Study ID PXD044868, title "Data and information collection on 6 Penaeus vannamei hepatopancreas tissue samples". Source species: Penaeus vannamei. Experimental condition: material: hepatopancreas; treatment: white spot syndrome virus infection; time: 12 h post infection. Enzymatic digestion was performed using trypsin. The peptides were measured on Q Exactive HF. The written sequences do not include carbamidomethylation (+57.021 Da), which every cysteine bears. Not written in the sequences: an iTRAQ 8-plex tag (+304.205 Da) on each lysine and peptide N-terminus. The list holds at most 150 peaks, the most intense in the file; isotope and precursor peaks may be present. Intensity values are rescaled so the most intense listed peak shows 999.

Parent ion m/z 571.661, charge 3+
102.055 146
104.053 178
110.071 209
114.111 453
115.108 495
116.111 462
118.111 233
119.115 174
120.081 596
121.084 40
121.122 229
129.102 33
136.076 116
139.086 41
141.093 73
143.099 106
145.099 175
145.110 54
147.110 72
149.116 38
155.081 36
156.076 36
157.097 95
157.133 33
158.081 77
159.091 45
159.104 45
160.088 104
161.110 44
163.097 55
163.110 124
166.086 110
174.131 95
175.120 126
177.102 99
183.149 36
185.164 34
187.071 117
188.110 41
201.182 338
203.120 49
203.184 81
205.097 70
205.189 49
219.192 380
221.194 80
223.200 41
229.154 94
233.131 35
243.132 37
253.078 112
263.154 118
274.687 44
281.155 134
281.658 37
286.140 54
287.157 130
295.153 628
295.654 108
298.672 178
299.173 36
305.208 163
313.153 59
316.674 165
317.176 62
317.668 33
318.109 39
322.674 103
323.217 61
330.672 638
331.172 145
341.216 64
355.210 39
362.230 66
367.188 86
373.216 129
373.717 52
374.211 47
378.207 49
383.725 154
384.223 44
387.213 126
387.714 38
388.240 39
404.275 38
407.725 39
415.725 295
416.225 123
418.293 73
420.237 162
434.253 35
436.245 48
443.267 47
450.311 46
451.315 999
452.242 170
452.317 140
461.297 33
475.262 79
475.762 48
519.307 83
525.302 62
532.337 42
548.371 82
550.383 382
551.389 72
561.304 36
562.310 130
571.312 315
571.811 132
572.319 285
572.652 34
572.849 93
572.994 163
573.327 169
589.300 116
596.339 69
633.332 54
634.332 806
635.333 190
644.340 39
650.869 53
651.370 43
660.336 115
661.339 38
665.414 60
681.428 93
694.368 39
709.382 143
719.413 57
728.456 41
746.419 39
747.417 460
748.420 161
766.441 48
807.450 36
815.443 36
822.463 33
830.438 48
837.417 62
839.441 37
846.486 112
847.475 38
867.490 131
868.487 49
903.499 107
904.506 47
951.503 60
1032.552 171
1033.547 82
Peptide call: DVDIVGEMVK (prob. 99%)
PTMs: only the fixed ones | Monoisotopic mass: 1711.9640 Da | Explained intensity: 37% | Backbone bonds with an ion: 9 of 9 | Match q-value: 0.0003 | Protein: Protein HGH1 homolog (C7M84_021401, A0A3R7MLQ4) | Taxon: Penaeus vannamei | Precursor neutral mass: 1711.961 Da | Stretches of unproven order: none
Ion assignments:
| m/z | ion |
|---|---|
| 451.32 | y1 |
| 634.33 | b3 |
| 115.11 | reporter ion |
| 116.11 | reporter ion |
| 747.42 | b4 |
| 114.11 | reporter ion |
| 550.38 | y2 |
| 118.11 | reporter ion |
| 121.12 | reporter ion |
| 635.33 | b3 M+1 |
| 104.05 | imm(M) |
| 119.12 | reporter ion |
| 1032.55 | b7 |
| 420.24 | b1 |
| 748.42 | b4 M+1 |
| 102.06 | imm(E) |
| 452.32 | y1 M+1 |
| 867.49 | y5 |
| 846.49 | b5 |
| 903.50 | b6 |
| 681.43 | y3 |
| 519.31 | b2 |
| 1033.55 | b7 M+1 |
| 475.26 | y6-NH3 2+ |
| 551.39 | y2 M+1 |
| 341.22 | y3 2+ |
| 286.14 | int VGE |
| 868.49 | y5 M+1 |
| 475.76 | y6-NH3 2+ M+1 |
| 904.51 | b6 M+1 |
| 318.11 | int GEM |
| 434.25 | y5 2+ |